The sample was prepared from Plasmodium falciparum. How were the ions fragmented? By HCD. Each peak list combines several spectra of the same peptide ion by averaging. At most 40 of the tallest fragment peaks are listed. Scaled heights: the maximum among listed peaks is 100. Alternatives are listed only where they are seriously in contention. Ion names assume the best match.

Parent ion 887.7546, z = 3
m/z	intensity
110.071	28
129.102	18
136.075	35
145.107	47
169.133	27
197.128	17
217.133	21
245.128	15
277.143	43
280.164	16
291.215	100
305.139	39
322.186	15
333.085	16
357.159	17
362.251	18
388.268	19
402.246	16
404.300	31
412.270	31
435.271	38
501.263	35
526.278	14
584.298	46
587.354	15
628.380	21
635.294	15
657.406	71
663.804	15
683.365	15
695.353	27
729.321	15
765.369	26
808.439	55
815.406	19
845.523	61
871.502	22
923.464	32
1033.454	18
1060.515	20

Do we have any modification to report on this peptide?
Yes, the following: an iTRAQ 4-plex tag on the N-terminus, carbamidomethylation on C1 and carbamidomethylation on C6.

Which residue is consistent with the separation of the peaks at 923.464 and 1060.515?
The two peaks differ by 137.051; this matches histidine (H), residue mass 137.059.

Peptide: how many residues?
Its length is 21 residues.

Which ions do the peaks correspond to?
imm. H: 110.071
whole tag: 145.107
internal PV-CO: 169.133
internal PV: 197.128
internal LM-CO: 217.133
internal LM: 245.128
a1: 277.143
b1: 305.139
y2: 322.186
internal C(+57.02)GD: 333.085
y3: 435.271
b3: 501.263
b4-H2O: 584.298
b10++: 635.294
b11++: 663.804
b5-H2O: 683.365
y5: 695.353
y12++: 765.369
y6: 808.439
y7: 923.464
b8: 1033.454
y8: 1060.515

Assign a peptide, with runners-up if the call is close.
(+144.10)-C(+57.02)PVTVC(+57.02)GDVHGQFHDLMELFR (secure)